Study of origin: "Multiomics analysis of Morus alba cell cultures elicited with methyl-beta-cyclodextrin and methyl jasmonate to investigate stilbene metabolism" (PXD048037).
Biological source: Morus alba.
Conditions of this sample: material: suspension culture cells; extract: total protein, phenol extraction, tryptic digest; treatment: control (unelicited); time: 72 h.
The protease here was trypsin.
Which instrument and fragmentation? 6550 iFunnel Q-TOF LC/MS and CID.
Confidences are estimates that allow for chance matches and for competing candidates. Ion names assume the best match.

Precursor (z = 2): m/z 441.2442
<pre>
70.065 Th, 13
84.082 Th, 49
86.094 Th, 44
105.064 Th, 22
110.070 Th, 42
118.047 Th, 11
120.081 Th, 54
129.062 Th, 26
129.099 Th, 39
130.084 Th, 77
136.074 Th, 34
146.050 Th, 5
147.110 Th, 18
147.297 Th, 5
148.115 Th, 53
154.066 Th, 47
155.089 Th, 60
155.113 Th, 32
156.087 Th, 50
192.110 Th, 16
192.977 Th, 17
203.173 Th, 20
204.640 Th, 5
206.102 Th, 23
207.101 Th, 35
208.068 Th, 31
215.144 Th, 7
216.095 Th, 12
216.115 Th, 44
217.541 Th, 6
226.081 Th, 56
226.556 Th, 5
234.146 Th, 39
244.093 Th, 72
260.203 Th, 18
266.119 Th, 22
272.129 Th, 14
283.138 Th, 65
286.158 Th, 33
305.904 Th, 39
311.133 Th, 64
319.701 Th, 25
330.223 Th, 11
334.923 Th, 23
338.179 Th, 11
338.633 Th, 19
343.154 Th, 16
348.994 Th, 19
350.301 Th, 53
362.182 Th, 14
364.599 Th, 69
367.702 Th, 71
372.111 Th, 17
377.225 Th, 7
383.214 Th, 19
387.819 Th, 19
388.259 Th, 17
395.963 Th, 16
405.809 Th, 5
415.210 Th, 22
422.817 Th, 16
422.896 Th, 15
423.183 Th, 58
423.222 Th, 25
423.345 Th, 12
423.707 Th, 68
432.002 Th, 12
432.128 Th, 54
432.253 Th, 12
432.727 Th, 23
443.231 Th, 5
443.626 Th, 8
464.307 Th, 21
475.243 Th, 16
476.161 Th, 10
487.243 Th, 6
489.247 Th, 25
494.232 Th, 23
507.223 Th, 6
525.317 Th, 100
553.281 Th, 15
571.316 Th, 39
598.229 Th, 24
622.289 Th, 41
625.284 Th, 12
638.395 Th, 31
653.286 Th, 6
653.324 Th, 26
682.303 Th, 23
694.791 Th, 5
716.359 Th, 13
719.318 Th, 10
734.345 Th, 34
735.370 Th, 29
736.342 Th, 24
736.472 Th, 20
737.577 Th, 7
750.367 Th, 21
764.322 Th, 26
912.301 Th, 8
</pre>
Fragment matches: 147.11 is y_1, 388.26 is y_3, 525.32 is y_4, 638.40 is y_5, 319.70 is y_5^2+, 244.09 is b_2, 494.23 is b_4, 622.29 is b_5, 735.37 is b_6, 130.08 is y_1-17, 226.08 is b_2-18, 216.10 is a_2, 432.73 is precursor-17^2+, 84.08 is K-17 immonium, 86.09 is L/I immonium, 110.07 is H immonium
Best candidate: [Formyl]-SQIHQLK, 0.75 or S[Formyl]QIHQLK, 0.15
Neutral mass: 880.474 Da